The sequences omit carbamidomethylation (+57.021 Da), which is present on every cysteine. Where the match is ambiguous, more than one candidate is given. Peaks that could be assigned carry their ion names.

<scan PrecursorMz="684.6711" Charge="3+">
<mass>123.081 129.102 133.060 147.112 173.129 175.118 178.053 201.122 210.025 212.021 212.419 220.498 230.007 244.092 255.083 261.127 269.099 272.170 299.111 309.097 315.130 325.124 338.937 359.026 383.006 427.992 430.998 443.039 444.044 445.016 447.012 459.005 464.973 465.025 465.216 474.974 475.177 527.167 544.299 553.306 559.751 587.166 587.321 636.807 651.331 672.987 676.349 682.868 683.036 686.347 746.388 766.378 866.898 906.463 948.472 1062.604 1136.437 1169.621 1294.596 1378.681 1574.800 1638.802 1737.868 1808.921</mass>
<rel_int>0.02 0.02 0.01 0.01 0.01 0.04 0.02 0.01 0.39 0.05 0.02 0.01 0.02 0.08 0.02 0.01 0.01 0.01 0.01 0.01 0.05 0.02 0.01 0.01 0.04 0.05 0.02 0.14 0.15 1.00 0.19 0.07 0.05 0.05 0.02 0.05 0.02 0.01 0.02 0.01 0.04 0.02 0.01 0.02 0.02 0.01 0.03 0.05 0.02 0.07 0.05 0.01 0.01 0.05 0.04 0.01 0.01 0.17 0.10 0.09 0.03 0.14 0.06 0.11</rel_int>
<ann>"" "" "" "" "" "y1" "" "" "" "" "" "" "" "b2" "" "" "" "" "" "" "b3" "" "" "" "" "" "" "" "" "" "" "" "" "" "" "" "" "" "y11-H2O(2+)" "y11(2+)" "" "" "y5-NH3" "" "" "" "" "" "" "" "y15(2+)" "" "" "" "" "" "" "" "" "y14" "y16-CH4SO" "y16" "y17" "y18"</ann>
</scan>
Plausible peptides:
* DQAVM[+15.9949]ISGESGAGKTEATKR | good
Mods: oxidation on M5 | Elemental formula: C82H142N26O33S | Monoisotopic mass: 2050.9953 Da | Observed mass: 2050.991 Da | Stretches of unproven order: D1-Q2, S7-E9, S10-K19

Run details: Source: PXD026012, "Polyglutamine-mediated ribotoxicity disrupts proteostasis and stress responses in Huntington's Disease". Species in the dataset: Homo sapiens and Mus musculus. The sample was digested using trypsin. Fragment peaks have been charge-reduced to 1+ wherever their charge could be determined.